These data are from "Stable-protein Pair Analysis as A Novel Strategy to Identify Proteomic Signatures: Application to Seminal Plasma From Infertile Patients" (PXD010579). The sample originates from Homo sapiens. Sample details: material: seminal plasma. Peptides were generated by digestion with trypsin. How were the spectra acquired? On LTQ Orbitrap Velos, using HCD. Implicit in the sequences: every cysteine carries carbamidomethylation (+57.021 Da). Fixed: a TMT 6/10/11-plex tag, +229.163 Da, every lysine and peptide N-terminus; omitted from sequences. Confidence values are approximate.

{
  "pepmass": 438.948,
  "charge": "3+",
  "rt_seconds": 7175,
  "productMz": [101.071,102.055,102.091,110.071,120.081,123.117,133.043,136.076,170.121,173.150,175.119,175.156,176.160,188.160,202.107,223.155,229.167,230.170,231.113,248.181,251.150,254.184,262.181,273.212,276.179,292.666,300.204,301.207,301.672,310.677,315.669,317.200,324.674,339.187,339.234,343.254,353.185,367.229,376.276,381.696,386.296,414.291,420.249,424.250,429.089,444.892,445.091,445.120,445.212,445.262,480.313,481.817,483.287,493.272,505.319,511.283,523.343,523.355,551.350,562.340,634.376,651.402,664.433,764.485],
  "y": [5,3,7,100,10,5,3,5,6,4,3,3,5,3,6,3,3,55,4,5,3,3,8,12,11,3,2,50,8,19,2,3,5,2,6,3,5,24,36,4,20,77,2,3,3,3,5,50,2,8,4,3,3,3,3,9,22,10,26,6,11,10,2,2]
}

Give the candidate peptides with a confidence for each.
AIHLQFK
Estimated probability: 0.98

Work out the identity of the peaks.
376.276  y1
523.343  y2
651.402  y3
764.485  y4
301.207  b1
414.291  b2
551.350  b3
276.179  b3(2+)
664.433  b4
634.376  y3-NH3
273.212  a1
386.296  a2
523.355  a3
223.155  int. IH-CO
251.150  int. IH
101.071  imm Q
110.071  imm H
120.081  imm F
230.170  whole tag

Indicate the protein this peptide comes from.
CCN family member 3 (CCN3, P48745), residues 273 to 279.

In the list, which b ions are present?
b1, b2, b3 and b4.

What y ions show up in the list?
y1, y2, y3 and y4.